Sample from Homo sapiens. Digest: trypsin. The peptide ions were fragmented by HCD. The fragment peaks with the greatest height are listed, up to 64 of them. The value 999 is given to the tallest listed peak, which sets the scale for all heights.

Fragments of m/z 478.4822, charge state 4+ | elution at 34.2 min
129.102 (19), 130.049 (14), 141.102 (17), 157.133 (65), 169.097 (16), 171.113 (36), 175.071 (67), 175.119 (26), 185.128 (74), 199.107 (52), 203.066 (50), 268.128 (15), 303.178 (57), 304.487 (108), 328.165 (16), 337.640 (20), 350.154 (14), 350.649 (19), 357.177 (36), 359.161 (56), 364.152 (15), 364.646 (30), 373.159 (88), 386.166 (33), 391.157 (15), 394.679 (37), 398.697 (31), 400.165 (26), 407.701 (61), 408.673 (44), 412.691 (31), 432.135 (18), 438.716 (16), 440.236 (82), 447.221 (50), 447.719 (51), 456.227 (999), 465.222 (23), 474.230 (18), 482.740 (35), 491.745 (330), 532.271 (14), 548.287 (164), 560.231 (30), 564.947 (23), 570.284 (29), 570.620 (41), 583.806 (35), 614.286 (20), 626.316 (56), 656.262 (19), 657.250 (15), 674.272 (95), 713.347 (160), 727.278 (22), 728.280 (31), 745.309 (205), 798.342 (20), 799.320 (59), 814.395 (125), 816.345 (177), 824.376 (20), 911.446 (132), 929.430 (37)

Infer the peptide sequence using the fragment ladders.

A precursor at m/z 478.4822 with charge 4+ means a neutral mass of 1909.900 Da.

We read the y series from the C-terminus, starting from water plus a proton (19.018):
y1 175.119: +156.101 = R
y2 303.178: +128.059 = Q
y3 440.236: +137.058 = H
y4 626.316: +186.080 = W
y5 713.347: +87.031 = S
y6 814.395: +101.048 = T
y7 911.446: +97.051 = P
The gap from the last y ion to the whole peptide (MH+) is 999.46, which corresponds to a gap of unknown composition

b series | from N-terminus | start H+ (1.007):
b2 203.066: +202.059 = a gap consistent with A + M, or D + S
b4 432.135: +229.069 = a gap consistent with D + N
b5 560.231: +128.096 = K
b6 674.272: +114.041 = N
b7 745.309: +71.037 = A
b8 816.345: +71.036 = A
b9 929.430: +113.085 = L/I

From b 929.430, y 911.446 and the neutral mass: 71.04 = A

These singly charged ions give only part of the sequence: {202.059}{229.069}KNAALAPTSWHQR. Mass does not tell L from I, so L stands for either.

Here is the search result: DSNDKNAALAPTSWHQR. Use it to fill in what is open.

The gap of 202.059 is DS, calculated 202.059.
The gap of 229.069 is ND, calculated 229.070.
The whole peptide comes to 1909.903 Da, against 1909.900 measured.

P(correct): 99%
Marked peaks: 141.102 is int(AP-CO), 157.133 is int(AL-CO), 169.097 is int(AP), 171.113 is int(PT-CO), 175.071 is a2, 175.119 is y1, 185.128 is int(AL), 199.107 is int(PT), 203.066 is b2, 303.178 is y2, 304.487 is y7^3+, 328.165 is y8^3+, 337.640 is b6^2+, 357.177 is y5^2+, 364.152 is b7-H2O^2+, 364.646 is b7-NH3^2+, 373.159 is b7^2+, 398.697 is y6-H2O^2+, 400.165 is b8-NH3^2+, 407.701 is y6^2+, 408.673 is b8^2+, 432.135 is b4, 440.236 is y3, 447.221 is y7-H2O^2+, 447.719 is y7-H2O^2+ iso1, 456.227 is y7^2+, 465.222 is b9^2+, 474.230 is precursor-NH3^4+, 482.740 is y8-H2O^2+, 491.745 is y8^2+, 532.271 is y14^3+, 548.287 is y9^2+, 560.231 is b5, 570.284 is y15^3+, 570.620 is y15^3+ iso1, 583.806 is y10^2+, 626.316 is y4, 656.262 is b6-H2O, 657.250 is b6-NH3, 674.272 is b6, 713.347 is y5, 728.280 is b7-NH3, 745.309 is b7, 798.342 is b8-H2O, 799.320 is b8-NH3, 814.395 is y6, 816.345 is b8, 911.446 is y7, 929.430 is b9